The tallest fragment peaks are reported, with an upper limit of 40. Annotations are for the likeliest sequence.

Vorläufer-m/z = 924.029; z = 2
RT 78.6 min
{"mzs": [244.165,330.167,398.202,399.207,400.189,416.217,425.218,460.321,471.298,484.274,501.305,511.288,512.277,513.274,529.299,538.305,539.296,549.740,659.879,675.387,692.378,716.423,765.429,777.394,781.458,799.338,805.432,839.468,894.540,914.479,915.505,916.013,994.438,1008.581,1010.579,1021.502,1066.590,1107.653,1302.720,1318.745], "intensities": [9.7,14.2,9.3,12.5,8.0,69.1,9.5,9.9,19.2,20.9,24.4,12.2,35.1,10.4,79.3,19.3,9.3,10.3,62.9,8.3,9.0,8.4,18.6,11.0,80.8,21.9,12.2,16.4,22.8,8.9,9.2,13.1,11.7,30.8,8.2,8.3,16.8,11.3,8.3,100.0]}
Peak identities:
- y2 +PK, 244.165
- y4 +NL, 471.298
- y7 +PNV, 781.458
- y8 +L, 894.540
- y9 +N, 1008.581
- y10 +V, 1107.653
- y12 +PN, 1318.745
- y12²⁺, 659.879
- y13²⁺ +L, 716.423
- b4, 416.217
- b5 +L, 529.299
- b8 +PNV, 839.468
- b10 +NL, 1066.590
- b4-H2O, 398.202
- b5-H2O, 511.288
- b5-NH3, 512.277
- a5, 501.305
- prec-NH3²⁺, 915.505
- int PNVN, 425.218
- prec-NH3²⁺ M+1, 916.013
Candidate peptides:
#1 LTSNLPNVNLPNVNLPK - 99%
Share of listed intensity explained: 73%
Cleavages seen: 8 of 16
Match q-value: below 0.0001
Protein: Calcium-dependent secretion activator 1 (CADPS, Q9ULU8)
Location: 1011-1027
Stretches of unproven order: L1-N4, P6-N7, P11-V13, N14-L15, P16-K17

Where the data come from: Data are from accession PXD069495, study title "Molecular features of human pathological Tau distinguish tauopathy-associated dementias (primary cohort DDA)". The material is from Homo sapiens. Recorded for this sample: material: cerebral cortex; clinical group: Alzheimer disease; extract: sarkosyl-insoluble fraction. Protease used: trypsin. Recorded on timsTOF Pro.